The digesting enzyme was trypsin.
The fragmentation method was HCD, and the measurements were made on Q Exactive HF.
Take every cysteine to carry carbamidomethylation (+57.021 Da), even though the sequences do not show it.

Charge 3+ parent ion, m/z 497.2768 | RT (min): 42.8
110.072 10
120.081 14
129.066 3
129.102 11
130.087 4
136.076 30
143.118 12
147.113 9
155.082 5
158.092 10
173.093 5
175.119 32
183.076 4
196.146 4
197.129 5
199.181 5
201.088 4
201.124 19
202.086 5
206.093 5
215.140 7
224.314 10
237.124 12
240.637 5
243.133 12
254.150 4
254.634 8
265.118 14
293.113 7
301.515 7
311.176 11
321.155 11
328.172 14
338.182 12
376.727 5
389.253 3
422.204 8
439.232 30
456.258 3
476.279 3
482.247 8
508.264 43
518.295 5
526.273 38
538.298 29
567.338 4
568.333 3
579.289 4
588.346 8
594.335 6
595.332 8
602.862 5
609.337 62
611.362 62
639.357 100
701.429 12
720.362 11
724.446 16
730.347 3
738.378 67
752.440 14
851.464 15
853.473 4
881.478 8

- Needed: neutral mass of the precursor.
  Evaluating 3 × (m/z − 1.00728) gives 1488.809 Da.

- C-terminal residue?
  R = arginine.

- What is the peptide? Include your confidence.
  1) RGGGPTLIEAVTYR	0.99

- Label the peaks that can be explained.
  imm(Y) (136.076), internal-GP (155.082), y1-NH3 (158.092), internal-EA-CO (173.093), y1 (175.119), internal-EA-H2O (183.076), internal-TL-H2O (197.129), internal-EA (201.088), internal-VT (201.124), internal-TL (215.140), internal-TY-CO (237.124), internal-IE (243.133), b6-H2O 2+ (254.634), internal-TY (265.118), b7-H2O 2+ (311.176), y2-NH3 (321.155), b4 (328.172), y2 (338.182), b8 2+ (376.727), y3-NH3 (422.204), y3 (439.232), b6-H2O (508.264), b6 (526.273), y4 (538.298), y5 (609.337), a7 (611.362), b7 (639.357), y6-H2O (720.362), a8 (724.446), y6 (738.378), b8 (752.440), y7 (851.464), b9 (881.478)

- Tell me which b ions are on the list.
  b4, b6, b7, b8 and b9.

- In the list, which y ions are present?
  y1, y2, y3, y4, y5, y6 and y7.

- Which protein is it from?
  Pyruvate dehydrogenase (Acetyl-transferring) E1 component subunit alpha (pdhA, A0ABY6IHU1), residues 262 to 275.

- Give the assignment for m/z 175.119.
  What appears at m/z 175.119 is y1, namely the last residue (R), charge 1+.